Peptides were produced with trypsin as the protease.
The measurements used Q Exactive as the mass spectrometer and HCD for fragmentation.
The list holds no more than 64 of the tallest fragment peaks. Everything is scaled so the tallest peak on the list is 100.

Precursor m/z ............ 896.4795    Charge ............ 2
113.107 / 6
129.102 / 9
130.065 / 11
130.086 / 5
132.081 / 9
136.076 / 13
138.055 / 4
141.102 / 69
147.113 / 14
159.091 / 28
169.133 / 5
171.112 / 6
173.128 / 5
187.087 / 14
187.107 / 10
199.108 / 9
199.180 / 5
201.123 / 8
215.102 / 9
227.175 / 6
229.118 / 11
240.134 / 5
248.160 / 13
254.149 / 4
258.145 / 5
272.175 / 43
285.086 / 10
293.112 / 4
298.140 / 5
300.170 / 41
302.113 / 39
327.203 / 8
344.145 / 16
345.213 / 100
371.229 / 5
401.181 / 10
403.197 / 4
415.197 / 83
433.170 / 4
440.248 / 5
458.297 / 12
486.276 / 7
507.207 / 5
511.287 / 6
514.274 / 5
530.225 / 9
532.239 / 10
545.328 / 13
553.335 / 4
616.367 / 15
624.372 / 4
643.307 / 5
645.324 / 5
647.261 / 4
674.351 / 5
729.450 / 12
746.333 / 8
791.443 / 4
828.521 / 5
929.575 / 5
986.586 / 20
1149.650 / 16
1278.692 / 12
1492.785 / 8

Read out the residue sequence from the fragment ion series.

The precursor m/z of 896.4795 at charge 2+ translates to a neutral mass of 1790.944 Da.

y-ion series, C-terminus onward, starting at 19.018 (water plus a proton):
y1 147.113: +128.095 = K
y2 248.160: +101.047 = T
y3 345.213: +97.053 = P
y4 458.297: +113.084 = L/I
y5 545.328: +87.031 = S
y6 616.367: +71.039 = A
y7 729.450: +113.083 = L/I
y8 828.521: +99.071 = V
y10 986.586: +158.065 = a gap consistent with A + S, or G + T
y11 1149.650: +163.064 = Y
y12 1278.692: +129.042 = E
y14 1492.785: +214.093 = a gap consistent with D + V
From the final y ion to the full peptide (MH+): 299.17 = a gap consistent with L/I + W

The b series goes from the N-terminus, and its starting value is a proton (1.007):
b2 300.170: +299.163 = a gap consistent with L/I + W
b3 415.197: +115.027 = D
b5 643.307: +228.110 = a gap consistent with D + L/I, or E + V, or M + P

Joining the ladders at b 415.197 and y 1278.692: 99.07 = V

That gives (299.163 Da)DVEY(158.065 Da)VLASLPTK; these steps do not settle the rest. L is written for L/I.

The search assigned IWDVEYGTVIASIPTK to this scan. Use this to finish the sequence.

299.163 = IW (calculated 299.163)
158.065 = GT (calculated 158.069)
Calculated mass 1790.945 Da; observed 1790.944 Da.

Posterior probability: 0.99
Identified fragments: 129.102: y1-H2O; 130.086: y1-NH3; 136.076: immonium Y; 147.113: y1; 159.091: immonium W; 171.112: internal PT-CO; 173.128: internal TV-CO; 187.107: internal DV-CO; 199.108: internal PT; 201.123: internal TV; 215.102: internal DV; 229.118: internal VE; 240.134: internal GTV-H2O; 248.160: y2; 258.145: internal GTV; 272.175: a2; 293.112: internal EY; 300.170: b2; 302.113: internal WD; 327.203: y3-H2O; 344.145: internal DVE; 345.213: y3; 371.229: internal GTVI; 401.181: internal WDV; 415.197: b3; 458.297: y4; 507.207: internal DVEY; 530.225: internal WDVE; 545.328: y5; 616.367: y6; 643.307: b5; 729.450: y7; 828.521: y8; 986.586: y10; 1149.650: y11; 1278.692: y12; 1492.785: y14